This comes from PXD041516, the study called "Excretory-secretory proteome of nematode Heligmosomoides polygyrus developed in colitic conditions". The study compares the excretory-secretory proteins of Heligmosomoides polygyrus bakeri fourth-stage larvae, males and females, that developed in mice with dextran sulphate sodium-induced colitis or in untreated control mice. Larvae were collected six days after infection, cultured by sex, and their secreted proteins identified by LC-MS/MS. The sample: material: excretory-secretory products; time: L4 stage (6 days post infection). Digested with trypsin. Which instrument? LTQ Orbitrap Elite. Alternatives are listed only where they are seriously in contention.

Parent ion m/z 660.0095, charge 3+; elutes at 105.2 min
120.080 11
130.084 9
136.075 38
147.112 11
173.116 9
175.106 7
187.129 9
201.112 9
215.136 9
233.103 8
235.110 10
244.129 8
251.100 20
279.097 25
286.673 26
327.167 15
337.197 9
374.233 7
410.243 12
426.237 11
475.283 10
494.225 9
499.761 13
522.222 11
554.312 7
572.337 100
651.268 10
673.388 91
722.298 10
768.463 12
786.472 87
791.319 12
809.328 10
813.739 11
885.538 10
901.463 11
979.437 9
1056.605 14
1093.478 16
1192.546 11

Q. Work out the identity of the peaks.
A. 147.112 y1 +K, 475.283 y4 +TQV, 572.337 y5 +P, 286.673 y5++, 673.388 y6 +T, 337.197 y6++, 786.472 y7 +L, 885.538 y8 +V, 1056.605 y10 +GN, 279.097 b2 +YD, 522.222 b5 +SGV, 651.268 b6 +E, 722.298 b7 +A, 809.328 b8 +S, 979.437 b10 +LG, 1093.478 b11 +N, 1192.546 b12 +V, 130.084 y1-NH3, 768.463 y7-H2O, 791.319 b8-H2O, 251.100 a2, 494.225 a5, 244.129 internal-SGV, 327.167 internal-PTQ, 426.237 internal-PTQV, 136.075 Y immonium

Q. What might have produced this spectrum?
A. YDSGVEASLGNVLTPTQVK
Conf.: 99%

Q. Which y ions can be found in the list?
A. y1, y4, y5, y6, y7, y8 and y10.

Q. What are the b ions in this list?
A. b2, b5, b6, b7, b8, b10, b11 and b12.

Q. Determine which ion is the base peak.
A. Ion: y5. m/z: 572.337. Corresponds to the last 5 residues (PTQVK), charge 1+.